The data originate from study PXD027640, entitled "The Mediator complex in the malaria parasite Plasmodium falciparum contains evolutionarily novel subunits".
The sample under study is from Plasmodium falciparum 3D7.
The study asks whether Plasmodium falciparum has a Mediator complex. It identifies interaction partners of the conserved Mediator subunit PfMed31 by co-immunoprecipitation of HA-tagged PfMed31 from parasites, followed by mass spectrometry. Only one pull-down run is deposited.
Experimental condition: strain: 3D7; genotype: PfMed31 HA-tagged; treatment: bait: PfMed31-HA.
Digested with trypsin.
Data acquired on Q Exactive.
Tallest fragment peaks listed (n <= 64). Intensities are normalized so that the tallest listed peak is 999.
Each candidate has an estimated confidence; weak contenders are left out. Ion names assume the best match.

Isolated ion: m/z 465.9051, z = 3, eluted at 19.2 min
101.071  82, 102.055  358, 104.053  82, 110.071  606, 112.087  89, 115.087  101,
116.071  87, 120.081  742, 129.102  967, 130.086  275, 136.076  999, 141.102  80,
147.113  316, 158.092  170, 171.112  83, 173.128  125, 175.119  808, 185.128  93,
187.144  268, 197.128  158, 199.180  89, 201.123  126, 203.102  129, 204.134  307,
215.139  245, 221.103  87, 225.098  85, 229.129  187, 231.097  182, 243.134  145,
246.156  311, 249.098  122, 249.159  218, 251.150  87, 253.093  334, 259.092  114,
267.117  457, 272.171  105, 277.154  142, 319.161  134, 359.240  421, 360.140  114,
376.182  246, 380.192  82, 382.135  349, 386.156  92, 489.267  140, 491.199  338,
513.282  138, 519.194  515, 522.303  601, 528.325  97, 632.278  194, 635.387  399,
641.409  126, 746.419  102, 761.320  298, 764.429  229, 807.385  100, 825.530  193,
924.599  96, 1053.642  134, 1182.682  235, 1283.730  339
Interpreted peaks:
immonium E 102.055
immonium H 110.071
immonium R-17 112.087
immonium Y 136.076
y1-17 158.092
y1 175.119
internal-IA 185.128
internal-LE-28 215.139
a2 225.098
y2-17 229.129
internal-LE 243.134
y2 246.156
internal-LY-28 249.159
internal-HL 251.150
b2 253.093
internal-LY 277.154
y3 359.240
internal-EHL 380.192
b3 382.135
a4 491.199
b4 519.194
y4 522.303
b5 632.278
y5 635.387
y6-18 746.419
b6 761.320
y6 764.429
Best hit: DHEHLELYIAR (0.99)
Mods: none; Elemental formula: C62H94N18O19; Calculated monoisotopic mass: 1394.6943 Da; Matched intensity: 54%; Cleavages seen: 9 of 10; Protein: Mediator of RNA polymerase II transcription subunit 8, putative (PF3D7_0411100, Q9U0H7); Protein positions: 189-199; Species: Plasmodium falciparum; Neutral mass: 1394.693 Da; Stretches of unproven order: D1-H2